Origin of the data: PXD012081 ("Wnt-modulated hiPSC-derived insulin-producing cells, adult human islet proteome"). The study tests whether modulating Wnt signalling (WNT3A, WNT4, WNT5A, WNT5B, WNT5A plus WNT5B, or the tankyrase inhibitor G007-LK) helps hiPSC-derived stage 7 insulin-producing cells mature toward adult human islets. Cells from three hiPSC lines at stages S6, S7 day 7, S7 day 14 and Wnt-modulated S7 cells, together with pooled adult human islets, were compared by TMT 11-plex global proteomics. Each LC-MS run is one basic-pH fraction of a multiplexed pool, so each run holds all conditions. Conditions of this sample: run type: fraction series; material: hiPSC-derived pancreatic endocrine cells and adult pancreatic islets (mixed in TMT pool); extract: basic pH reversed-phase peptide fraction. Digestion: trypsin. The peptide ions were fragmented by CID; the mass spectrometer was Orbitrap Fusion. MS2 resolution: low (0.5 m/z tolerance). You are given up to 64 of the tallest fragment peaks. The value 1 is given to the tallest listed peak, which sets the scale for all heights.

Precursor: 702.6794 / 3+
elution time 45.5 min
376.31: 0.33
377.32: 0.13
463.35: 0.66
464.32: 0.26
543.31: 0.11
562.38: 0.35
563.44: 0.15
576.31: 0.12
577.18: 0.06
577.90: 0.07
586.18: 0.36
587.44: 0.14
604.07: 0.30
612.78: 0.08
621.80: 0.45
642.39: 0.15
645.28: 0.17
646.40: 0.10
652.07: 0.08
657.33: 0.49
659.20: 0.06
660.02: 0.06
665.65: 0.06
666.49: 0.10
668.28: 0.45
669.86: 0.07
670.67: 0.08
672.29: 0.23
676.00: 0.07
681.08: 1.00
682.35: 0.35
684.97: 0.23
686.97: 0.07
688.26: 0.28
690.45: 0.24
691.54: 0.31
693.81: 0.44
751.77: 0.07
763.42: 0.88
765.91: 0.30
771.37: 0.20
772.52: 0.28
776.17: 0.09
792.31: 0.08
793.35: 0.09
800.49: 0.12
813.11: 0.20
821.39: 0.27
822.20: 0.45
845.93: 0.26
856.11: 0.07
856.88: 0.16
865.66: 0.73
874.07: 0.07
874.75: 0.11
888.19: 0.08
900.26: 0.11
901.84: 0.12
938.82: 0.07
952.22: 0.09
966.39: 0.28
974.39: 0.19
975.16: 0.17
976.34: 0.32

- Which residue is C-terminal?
  R, that is, arginine.

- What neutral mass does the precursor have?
  Mass (neutral) 2105.016 Da, computed as (m/z − 1.00728) × 3.

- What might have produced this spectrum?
  [+229.1629]-EALVEEC[+57.0215]NRAEC[+57.0215]LQR
How sure: almost certain
Other possibilities: none found

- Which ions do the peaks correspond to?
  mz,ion
576.31,y4+
604.07,y9++
668.28,y10++
874.75,y14++
543.31,b3+
642.39,b4+
771.37,b5+
765.91,b11++
845.93,b12++
966.39,b14++
688.26,y5-NH3+
577.18,y4+ M+1

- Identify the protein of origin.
  Hepatocyte nuclear factor 1-beta (HNF1B, P35680), residues 262 to 276.

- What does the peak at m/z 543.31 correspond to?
  The annotation at m/z 543.31 is b3+, which stands for the first 3 residues (EAL), charge 1+.

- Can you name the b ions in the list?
  b3, b4, b5, b11, b12 and b14.

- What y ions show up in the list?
  y4, y9, y10 and y14.